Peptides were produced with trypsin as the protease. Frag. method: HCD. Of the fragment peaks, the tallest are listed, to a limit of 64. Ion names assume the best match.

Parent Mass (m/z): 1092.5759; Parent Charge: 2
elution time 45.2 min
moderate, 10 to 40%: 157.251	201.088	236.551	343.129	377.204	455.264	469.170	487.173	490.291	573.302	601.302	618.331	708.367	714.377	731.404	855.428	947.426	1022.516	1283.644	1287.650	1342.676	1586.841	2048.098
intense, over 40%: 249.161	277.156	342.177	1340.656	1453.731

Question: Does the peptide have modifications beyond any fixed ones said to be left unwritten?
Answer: No, none.

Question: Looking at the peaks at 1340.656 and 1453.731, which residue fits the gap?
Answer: The peaks are 113.075 apart, matching leucine or isoleucine (L/I) with residue mass 113.084.

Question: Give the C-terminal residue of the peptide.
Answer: Lysine (K)

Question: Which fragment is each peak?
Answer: [(377.20, "y3+"), (490.29, "y4+"), (708.37, "y6+"), (1022.52, "y9+"), (1283.64, "y11+"), (1340.66, "y12+"), (1453.73, "y13+"), (277.16, "b2+"), (618.33, "b5+"), (731.40, "b6+"), (601.30, "b5-NH3+"), (714.38, "b6-NH3+"), (249.16, "a2+"), (342.18, "int LNN"), (455.26, "int LNNI")]

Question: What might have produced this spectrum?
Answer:
1. IYLNNIIGNFSNLSMITEK, firm

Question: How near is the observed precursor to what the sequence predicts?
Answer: The theoretical m/z is 1092.5721, which gives an error of +3.5 ppm.

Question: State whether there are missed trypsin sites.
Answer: No.

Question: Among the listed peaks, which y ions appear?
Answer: y3, y4, y6, y9, y11, y12 and y13.

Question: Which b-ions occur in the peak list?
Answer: b2, b5 and b6.